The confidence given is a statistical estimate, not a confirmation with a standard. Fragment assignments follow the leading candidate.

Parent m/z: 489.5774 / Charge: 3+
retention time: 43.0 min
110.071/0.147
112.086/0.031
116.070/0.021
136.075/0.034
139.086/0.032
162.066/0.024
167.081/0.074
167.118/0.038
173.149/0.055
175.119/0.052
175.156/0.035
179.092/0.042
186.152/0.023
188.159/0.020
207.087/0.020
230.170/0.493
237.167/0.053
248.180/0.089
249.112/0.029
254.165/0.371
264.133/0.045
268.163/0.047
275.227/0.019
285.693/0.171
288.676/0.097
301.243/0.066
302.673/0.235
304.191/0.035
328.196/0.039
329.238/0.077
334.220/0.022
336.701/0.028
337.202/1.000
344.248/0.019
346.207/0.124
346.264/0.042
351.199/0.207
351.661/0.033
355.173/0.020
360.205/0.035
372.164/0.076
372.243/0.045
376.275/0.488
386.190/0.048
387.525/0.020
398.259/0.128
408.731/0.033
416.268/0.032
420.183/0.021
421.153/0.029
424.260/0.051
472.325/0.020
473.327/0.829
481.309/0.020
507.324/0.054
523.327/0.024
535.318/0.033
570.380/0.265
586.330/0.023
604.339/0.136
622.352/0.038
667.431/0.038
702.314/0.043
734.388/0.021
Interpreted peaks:
110.071  imm. H
230.170  cleaved tag
237.167  y2^2
268.163  b3-98^2
285.693  y3^2
301.243  a1
329.238  b1
334.220  y4^2
351.661  b4-98^2
376.275  y1
398.259  b2-98
473.327  y2
535.318  b3-98
570.380  y3
667.431  y4
702.314  b4-98
Peptide: (tmt)-VS(ph)HS(ph)PPPK(tmt) (prob. 99%)
PTMs: a TMT 6/10/11-plex tag on the N-terminus, phosphorylation on S2, phosphorylation on S4 and a TMT 6/10/11-plex tag on K8
Molecular formula: C54[13C]8H103N13[15N]2O21P2
Calculated mass: 1465.7137 Da
Mass error: -2.3 ppm
Intensity explained: 45%
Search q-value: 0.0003
From protein: Serine/arginine repetitive matrix protein 1 (SRRM1, Q8IYB3)
Protein positions: 635-642
Taxon: Homo sapiens

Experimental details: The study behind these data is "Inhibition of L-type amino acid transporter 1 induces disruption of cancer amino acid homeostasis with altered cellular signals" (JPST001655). Source species: Homo sapiens. Enzyme used for proteolysis: trypsin. Data were collected on Q Exactive.